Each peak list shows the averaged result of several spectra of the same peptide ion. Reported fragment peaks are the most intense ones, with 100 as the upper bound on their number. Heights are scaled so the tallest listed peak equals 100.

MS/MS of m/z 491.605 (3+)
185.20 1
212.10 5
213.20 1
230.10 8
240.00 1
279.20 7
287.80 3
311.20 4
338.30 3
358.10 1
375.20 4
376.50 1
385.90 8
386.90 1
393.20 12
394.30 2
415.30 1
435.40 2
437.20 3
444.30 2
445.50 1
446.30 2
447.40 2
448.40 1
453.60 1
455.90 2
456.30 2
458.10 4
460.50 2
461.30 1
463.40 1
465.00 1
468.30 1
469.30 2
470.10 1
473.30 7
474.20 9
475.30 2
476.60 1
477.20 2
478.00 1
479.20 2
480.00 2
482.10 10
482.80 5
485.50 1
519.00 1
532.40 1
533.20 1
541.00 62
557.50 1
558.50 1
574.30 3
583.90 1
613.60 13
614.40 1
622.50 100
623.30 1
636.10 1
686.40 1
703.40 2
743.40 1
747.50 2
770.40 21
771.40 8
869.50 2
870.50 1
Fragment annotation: 212.10: b2-H2O, 230.10: b2, 287.80: y4²⁺, 338.30: y2, 375.20: b3-H2O, 385.90: y6²⁺, 393.20: b3, 394.30: b3 isotope, 437.20: y3, 473.30: b4-NH3, 541.00: y9²⁺, 574.30: y4, 613.60: y10-H2O²⁺ or y10-NH3²⁺, 622.50: y10²⁺, 770.40: y6, 771.40: y6 isotope, 869.50: y7, 870.50: y7 isotope
What it could be:
1) TKYPNVPVHVYR (99%)
Formula: C69H105N19O17
Share of listed intensity explained: 73%
Cleavages seen: 7 of 11
Source protein: Probable phosphoadenosine phosphosulfate reductase (met16, Q10270)
Organism: Schizosaccharomyces pombe
Stretches of unproven order: T1-K2, P4-N5, P7-V8, Y11-R12

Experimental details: The sample is from Schizosaccharomyces pombe. MS2 fragmentation method: CID. Low-resolution MS/MS; allow 0.5 m/z on fragment masses.